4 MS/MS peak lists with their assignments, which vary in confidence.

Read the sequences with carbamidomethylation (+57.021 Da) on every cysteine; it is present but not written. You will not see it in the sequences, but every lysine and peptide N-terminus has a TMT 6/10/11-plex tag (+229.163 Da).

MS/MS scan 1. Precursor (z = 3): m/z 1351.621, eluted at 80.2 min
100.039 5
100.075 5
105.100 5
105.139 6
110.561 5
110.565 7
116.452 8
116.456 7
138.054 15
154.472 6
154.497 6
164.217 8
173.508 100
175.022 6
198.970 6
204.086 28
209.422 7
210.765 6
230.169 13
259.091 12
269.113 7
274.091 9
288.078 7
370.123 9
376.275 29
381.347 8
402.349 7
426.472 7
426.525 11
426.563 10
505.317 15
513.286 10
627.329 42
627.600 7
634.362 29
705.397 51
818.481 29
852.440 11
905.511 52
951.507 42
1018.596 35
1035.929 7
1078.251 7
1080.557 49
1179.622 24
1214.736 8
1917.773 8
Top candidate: GPENPQVEVLS(ph)EEEGEEEEEEEDILSLAEEK 0.90
Interpreted peaks:
intact tag: 230.169
internal EE: 259.091
y1: 376.275
y2: 505.317
b3: 513.286
b4: 627.329
y3: 634.362
y4: 705.397
y5: 818.481
b6: 852.440
y6: 905.511
b7: 951.507
y7: 1018.596
b8: 1080.557
b9: 1179.622

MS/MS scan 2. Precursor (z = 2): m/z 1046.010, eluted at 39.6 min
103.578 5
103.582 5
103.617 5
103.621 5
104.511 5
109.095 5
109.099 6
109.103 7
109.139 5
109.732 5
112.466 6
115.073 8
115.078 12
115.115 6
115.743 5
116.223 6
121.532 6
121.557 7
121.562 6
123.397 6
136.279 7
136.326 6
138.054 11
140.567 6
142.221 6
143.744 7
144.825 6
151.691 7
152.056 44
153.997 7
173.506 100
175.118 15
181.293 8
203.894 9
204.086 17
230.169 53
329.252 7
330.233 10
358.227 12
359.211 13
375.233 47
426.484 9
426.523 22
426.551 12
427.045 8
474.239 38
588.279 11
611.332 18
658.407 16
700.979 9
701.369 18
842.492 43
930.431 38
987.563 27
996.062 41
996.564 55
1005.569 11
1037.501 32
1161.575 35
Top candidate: EDNLNDSSQQLQDSLR 0.90
Interpreted peaks:
y1: 175.118
intact tag: 230.169
b1: 359.211
y3: 375.233
b2: 474.239
b3: 588.279
b4: 701.369
b6: 930.431
precursor-NH3(2+): 1037.501
y10: 1161.575

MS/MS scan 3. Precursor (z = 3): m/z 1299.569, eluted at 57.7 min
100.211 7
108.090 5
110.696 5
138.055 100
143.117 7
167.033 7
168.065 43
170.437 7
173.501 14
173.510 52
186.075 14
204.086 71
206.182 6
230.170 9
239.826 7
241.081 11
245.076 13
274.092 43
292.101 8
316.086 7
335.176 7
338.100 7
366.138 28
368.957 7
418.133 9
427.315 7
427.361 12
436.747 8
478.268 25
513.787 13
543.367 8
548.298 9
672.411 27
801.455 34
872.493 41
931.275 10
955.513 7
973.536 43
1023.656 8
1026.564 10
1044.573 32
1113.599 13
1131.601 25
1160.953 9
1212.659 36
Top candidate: LTVEEATASVSEGGGLQGISM(ox)KDS(ph)DEEDEEDD 0.25; alternatively LTVEEATASVSEGGGLQGIS(ph)M(ox)KDSDEEDEEDD 0.20; alternatively LTVEEATASVS(ph)EGGGLQGISM(ox)KDSDEEDEEDD 0.10
Interpreted peaks, assuming the first:
intact tag: 230.170
b3: 543.367
b4: 672.411
b5: 801.455
b6: 872.493
b7-H2O: 955.513
b7: 973.536
b8-H2O: 1026.564
b8: 1044.573
b9-H2O: 1113.599
b9: 1131.601
b10-H2O: 1212.659

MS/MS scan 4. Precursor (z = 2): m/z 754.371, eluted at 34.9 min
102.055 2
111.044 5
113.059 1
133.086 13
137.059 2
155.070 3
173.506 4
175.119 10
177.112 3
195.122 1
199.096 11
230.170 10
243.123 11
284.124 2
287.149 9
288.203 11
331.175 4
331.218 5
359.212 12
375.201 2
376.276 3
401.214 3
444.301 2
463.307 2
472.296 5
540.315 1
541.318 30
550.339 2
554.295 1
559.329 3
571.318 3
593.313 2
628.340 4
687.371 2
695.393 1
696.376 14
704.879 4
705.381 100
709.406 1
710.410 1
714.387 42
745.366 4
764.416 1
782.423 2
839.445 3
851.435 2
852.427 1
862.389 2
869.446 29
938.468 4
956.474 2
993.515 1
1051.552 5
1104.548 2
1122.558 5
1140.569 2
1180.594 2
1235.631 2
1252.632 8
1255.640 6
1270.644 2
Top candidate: EIS(ph)PGSGPGEIR 0.99
Interpreted peaks:
imm E: 102.055
y1: 175.119
intact tag: 230.170
internal PGE: 284.124
y2: 288.203
a1: 331.218
b1: 359.212
a2: 444.301
b2: 472.296
b3-H3PO4: 541.318
y5-NH3: 554.295
y5: 571.318
y6: 628.340
b5-H3PO4: 695.393
precursor-H3PO4(2+): 705.381
precursor-H2O(2+): 745.366
b6-H3PO4: 782.423
b7-H3PO4: 839.445
y9-H2O: 851.435
y9-NH3: 852.427
b6-H2O: 862.389
y9: 869.446
y10-H3PO4: 938.468
b9-H3PO4: 993.515
y11-H3PO4: 1051.552
b10-H3PO4: 1122.558

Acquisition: Sample from Homo sapiens. The protease used was trypsin. Recorded with HCD fragmentation (instrument: LTQ Orbitrap).